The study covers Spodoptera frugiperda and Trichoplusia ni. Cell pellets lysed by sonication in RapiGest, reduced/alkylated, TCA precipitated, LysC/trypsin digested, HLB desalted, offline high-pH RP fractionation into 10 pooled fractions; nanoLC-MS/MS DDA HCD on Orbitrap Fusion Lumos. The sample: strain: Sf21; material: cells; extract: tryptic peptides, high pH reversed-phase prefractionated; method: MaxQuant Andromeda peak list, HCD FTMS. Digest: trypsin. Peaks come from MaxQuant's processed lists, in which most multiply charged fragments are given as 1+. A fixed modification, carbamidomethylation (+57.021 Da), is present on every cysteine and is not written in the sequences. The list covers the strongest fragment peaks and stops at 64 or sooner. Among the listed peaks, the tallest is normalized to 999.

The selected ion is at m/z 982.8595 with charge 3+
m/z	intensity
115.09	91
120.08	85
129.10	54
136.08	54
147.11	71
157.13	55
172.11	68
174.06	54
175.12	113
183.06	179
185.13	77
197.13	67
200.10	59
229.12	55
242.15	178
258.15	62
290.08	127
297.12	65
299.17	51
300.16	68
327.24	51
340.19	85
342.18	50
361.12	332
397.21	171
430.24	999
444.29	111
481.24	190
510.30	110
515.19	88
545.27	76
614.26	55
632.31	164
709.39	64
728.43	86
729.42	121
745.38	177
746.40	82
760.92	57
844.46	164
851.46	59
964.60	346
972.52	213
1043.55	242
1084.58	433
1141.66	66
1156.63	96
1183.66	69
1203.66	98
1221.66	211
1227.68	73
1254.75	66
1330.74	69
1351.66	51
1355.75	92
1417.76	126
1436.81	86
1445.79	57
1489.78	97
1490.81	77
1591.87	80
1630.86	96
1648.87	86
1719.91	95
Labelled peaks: 430.24 [y4], 1043.55 [y10], 972.52 [y9], 1221.66 [b11], 242.15 [b2], 745.38 [y7], 632.31 [y6], 844.46 [y8], 175.12 [y1], 510.30 [internal PLLAD], 1203.66 [b11-H2O], 1630.86 [b16-H2O], 1156.63 [y11], 1719.91 [b17], 1355.75 [y14], 1648.87 [b16], 1591.87 [b15], 185.13 [internal LA], 545.27 [y5], 1227.68 [y12], 172.11 [internal AQ-CO], 300.16 [internal LEG], 200.10 [internal AQ], 851.46 [b17-H2O++], 760.92 [b14++], 1445.79 [b13-H2O], 229.12 [internal DL], 157.13 [internal LA-CO], 299.17 [internal AQV]
Peptide call: QLEGQRPLLADLEGAGAALAQVLSDPASR
Estimated probability: 99%
Other possibilities: nothing close
Modifications: none | Molecular formula: C126H212N38O43 | Calculated monoisotopic mass: 2945.5570 Da | Precursor error: -0.1 ppm | Explained intensity: 51% | Bonds covered: 15 of 28 | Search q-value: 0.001 | Neutral mass: 2945.557 Da | Order not shown by the fragments: Q1-L2, E3-D11, L12-G14, P26-S28